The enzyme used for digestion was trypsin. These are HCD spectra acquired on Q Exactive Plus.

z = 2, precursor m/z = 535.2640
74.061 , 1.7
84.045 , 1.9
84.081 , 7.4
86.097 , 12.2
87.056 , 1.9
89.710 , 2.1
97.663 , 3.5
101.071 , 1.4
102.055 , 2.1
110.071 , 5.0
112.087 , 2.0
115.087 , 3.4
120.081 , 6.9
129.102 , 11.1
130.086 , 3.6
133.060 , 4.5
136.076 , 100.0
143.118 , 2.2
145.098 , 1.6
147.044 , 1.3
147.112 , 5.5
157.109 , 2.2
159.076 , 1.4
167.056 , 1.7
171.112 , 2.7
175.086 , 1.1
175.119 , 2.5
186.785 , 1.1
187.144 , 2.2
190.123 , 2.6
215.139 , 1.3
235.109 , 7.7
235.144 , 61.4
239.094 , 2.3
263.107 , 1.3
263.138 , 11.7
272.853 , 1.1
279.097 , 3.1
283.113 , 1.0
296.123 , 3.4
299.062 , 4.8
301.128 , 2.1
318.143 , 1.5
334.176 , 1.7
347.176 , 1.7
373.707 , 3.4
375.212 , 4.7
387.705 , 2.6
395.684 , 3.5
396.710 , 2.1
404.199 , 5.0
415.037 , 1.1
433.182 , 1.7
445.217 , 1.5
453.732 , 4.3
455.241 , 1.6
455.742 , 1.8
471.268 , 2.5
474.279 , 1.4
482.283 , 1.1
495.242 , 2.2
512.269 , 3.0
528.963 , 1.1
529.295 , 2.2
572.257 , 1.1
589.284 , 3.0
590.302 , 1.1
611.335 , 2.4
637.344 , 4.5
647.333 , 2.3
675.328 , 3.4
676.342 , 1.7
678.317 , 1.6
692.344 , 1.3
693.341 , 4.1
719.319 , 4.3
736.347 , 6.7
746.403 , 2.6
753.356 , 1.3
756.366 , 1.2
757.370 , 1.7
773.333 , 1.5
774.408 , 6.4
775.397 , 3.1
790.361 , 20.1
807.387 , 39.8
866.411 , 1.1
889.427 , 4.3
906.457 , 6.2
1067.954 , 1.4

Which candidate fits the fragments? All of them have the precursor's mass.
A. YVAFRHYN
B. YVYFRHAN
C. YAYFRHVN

(A)

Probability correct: 99%
Annotated peaks: 87.06 -> imm(N) | 110.07 -> imm(H) | 112.09 -> imm(R-NH3) | 120.08 -> imm(F) | 133.06 -> y1+ | 136.08 -> imm(Y) | 143.12 -> internal VA-CO | 171.11 -> internal VA | 235.14 -> a2+ | 263.14 -> b2+ | 279.10 -> y2-NH3+ | 296.12 -> y2+ | 301.13 -> internal HY | 334.18 -> b3+ | 375.21 -> internal AFR | 387.71 -> b6++ | 395.68 -> y6-NH3++ | 404.20 -> y6++ | 433.18 -> y3+ | 445.22 -> y7-NH3++ | 453.73 -> y7++ | 474.28 -> internal VAFR | 512.27 -> internal AFRH | 572.26 -> y4-NH3+ | 589.28 -> y4+ | 637.34 -> b5+ | 719.32 -> y5-NH3+ | 736.35 -> y5+ | 746.40 -> a6+ | 757.37 -> b6-NH3+ | 774.41 -> b6+ | 790.36 -> y6-NH3+ | 807.39 -> y6+ | 889.43 -> y7-NH3+ | 906.46 -> y7+